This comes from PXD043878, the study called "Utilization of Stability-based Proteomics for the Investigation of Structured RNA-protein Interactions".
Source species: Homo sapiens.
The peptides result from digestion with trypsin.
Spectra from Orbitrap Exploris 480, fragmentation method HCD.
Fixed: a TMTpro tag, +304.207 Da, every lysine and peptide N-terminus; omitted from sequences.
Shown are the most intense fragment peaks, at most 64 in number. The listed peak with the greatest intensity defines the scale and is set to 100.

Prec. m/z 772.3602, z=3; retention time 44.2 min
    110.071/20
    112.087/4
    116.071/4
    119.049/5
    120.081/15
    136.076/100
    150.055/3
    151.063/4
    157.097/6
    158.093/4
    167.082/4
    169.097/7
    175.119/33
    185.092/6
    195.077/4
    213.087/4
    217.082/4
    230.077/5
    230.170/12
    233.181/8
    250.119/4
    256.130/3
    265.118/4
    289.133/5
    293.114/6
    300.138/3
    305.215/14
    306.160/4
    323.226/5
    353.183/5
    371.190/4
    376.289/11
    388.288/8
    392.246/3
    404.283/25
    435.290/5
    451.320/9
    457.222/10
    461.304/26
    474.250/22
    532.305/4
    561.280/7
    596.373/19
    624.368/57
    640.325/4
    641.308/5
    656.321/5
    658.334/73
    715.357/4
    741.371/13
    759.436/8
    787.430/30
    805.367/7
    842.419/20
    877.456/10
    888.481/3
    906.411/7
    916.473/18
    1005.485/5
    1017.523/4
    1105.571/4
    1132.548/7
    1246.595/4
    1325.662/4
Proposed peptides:
  VGYYETDNYTM[+15.9949]PSPAMR: almost certain, 99%
PTMs: oxidation on M11 | Formula: C95[13C]7H152N22[15N]2O33S2 | Monoisotopic mass: 2314.0571 Da | Precursor mass error: +0.7 ppm | Matched intensity: 80% | From protein: Fatty-acid amide hydrolase 1 (FAAH, O00519) | Neutral mass: 2314.059 Da | Residues the ladder does not order: P14-A15
Fragment ions:
m/z 175.119: y1
m/z 306.160: y2
m/z 474.250: y4
m/z 561.280: y5
m/z 658.334: y6
m/z 805.367: y7
m/z 906.411: y8
m/z 404.283: b1
m/z 461.304: b2
m/z 624.368: b3
m/z 787.430: b4
m/z 916.473: b5
m/z 1017.523: b6
m/z 1132.548: b7
m/z 1246.595: b8
m/z 158.093: y1-NH3
m/z 289.133: y2-NH3
m/z 457.222: y4-NH3
m/z 640.325: y6-H2O
m/z 641.308: y6-NH3
m/z 741.371: y7-CH4SO
m/z 842.419: y8-CH4SO
m/z 1005.485: y9-CH4SO
m/z 376.289: a1
m/z 596.373: a3
m/z 759.436: a4
m/z 888.481: a5
m/z 157.097: PS-CO internal
m/z 167.082: PS-H2O internal
m/z 169.097: PA internal
m/z 185.092: PS internal
m/z 217.082: TD internal
m/z 230.077: DN internal
m/z 256.130: SPA internal
m/z 265.118: YT internal
m/z 293.114: YE internal
m/z 300.138: PAM internal
m/z 353.183: PSPA internal
m/z 112.087: Imm-R-NH3
m/z 136.076: Imm-Y
m/z 305.215: intact tag